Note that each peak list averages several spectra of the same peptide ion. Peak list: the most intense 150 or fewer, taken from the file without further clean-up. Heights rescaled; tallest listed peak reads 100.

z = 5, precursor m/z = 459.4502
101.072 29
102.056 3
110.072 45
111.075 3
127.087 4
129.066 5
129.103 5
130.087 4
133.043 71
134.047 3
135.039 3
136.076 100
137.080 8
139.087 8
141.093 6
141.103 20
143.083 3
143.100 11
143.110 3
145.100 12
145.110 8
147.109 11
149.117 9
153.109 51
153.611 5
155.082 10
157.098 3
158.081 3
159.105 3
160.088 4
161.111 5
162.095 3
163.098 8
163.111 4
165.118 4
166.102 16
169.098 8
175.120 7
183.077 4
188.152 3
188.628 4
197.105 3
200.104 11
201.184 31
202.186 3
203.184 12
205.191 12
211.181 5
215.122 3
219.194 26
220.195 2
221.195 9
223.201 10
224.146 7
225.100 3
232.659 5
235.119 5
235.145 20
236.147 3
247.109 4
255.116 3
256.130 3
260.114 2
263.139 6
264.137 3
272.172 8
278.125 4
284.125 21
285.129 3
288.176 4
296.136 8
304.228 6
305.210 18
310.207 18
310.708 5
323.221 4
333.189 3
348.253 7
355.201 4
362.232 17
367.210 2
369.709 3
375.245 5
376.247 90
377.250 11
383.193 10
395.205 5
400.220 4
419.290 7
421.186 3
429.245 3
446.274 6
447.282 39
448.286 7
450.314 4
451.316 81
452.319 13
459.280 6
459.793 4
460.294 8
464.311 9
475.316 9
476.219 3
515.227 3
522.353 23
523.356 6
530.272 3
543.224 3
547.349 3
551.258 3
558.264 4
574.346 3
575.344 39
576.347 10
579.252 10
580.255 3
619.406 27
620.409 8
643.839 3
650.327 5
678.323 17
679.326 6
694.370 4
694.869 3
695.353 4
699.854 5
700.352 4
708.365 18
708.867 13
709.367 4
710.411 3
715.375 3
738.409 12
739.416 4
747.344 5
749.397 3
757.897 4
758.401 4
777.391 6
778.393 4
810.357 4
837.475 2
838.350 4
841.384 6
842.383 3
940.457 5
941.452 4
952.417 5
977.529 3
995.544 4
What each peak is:
- y1 +K[+304.2054], 451.316
- y2 +A, 522.353
- y3 +P, 619.406
- y3^2, 310.207
- b1 +[+304.2054]-A, 376.247
- b2 +A, 447.282
- b3 +Q, 575.344
- b4 +Y, 738.409
- b5 +V, 837.475
- b7 +AS, 995.544
- b10^2 +HPG, 643.839
- b11^2 +E, 708.365
- b12^2 +V, 757.897
- b7-H2O, 977.529
- b11-NH3^2, 699.854
- a1, 348.253
- a2, 419.290
- a3, 547.349
- a4, 710.411
- internal PG-CO, 127.087
- internal PA-CO, 141.103
- internal PG, 155.082
- internal PA, 169.098
- internal SH-CO, 197.105
- internal AQ, 200.104
- internal SH, 225.100
- internal HP, 235.119
- internal YV-CO, 235.145
- internal YV, 263.139
- internal ASH-H2O, 278.125
- internal PGE, 284.125
- internal ASH, 296.136
- internal PGEV, 383.193
- internal VASH, 395.205
- internal HPGE, 421.186
- internal PGEVC[+57.0215], 543.224
- immonium Q, 101.072
- immonium E, 102.056
- immonium H, 110.072
- immonium C(cam), 133.043
- immonium Y, 136.076
- intact tag, 305.210
- immonium H+i, 111.075
- immonium C(cam)+i, 134.047
- immonium Y+i, 137.080
- internal YV-CO+i, 236.147
- internal PGE+i, 285.129
- y3^2+i, 310.708
- b1+i, 377.250
- b2+i, 448.286
- y1+i, 452.319
- y2+i, 523.356
- b3+i, 576.347
- y3+i, 620.409
- b11-NH3^2+i, 700.352
- b11^2+i, 708.867
- b11^2+2i, 709.367
- b4+i, 739.416
- b12^2+i, 758.401
Possible sequences:
- [+304.2054]-AAQYVASHPGEVC[+57.0215]PAK[+304.2054] (prob. 0.99)
Calculated monoisotopic mass: 2292.2146 Da | Explained intensity: 61% | Bond coverage: 12 of 15 | Protein's organism: Escherichia coli | Stretches of unproven order: A6-S7, H8-G10

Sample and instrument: The biological material was derived from Escherichia coli. Fragmented by HCD.